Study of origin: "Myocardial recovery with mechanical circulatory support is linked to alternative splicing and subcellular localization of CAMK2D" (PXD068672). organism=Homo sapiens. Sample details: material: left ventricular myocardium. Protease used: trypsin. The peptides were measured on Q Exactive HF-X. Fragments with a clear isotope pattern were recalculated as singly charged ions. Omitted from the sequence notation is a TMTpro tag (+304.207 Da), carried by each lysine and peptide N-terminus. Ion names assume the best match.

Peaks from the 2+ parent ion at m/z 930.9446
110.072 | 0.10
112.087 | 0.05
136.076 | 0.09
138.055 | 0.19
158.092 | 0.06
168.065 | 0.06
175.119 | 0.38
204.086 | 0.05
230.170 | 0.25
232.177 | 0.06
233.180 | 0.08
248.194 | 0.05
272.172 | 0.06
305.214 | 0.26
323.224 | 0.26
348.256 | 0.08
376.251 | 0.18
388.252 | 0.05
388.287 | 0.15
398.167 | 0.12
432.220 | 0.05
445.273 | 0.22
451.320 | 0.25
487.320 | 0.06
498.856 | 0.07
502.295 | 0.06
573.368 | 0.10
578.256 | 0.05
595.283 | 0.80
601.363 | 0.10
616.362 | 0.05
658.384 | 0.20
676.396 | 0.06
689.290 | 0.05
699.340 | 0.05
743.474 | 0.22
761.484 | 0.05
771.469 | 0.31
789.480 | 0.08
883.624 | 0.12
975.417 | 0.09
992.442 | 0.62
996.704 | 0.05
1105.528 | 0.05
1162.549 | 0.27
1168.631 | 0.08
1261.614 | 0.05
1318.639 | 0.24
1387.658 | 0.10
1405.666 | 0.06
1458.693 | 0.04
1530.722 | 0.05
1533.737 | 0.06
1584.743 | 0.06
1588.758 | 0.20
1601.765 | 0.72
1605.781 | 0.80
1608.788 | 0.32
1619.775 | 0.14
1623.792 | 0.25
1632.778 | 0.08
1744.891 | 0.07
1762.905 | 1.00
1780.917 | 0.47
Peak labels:
mz,ion
175.119,y1
432.220,y3
595.283,y4
992.442,y9
1105.528,y10
1162.549,y11
1261.614,y12
1318.639,y13
376.251,b1
699.340,b4
158.092,y1-17
578.256,y4-17
975.417,y9-17
1387.658,y14-98
445.273,b2-98
502.295,b3-98
601.363,b4-98
658.384,b5-98
771.469,b6-98
1168.631,b11-98
348.256,a1
398.167,int(PGGAD)
112.087,imm(R-17)
136.076,imm(Y)
305.214,cleaved tag
Candidates: {"AS[Phospho]GVGLPGGADYQER": "99%"}
Elemental formula: C70[13C]7H123N20[15N]2O29P
Precursor error: +0.4 ppm
Share of listed intensity explained: 40%
Bonds covered: 9 of 14
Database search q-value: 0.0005
Precursor neutral mass: 1859.875 Da
Residues whose order the peaks leave open: P7-D11, Q13-E14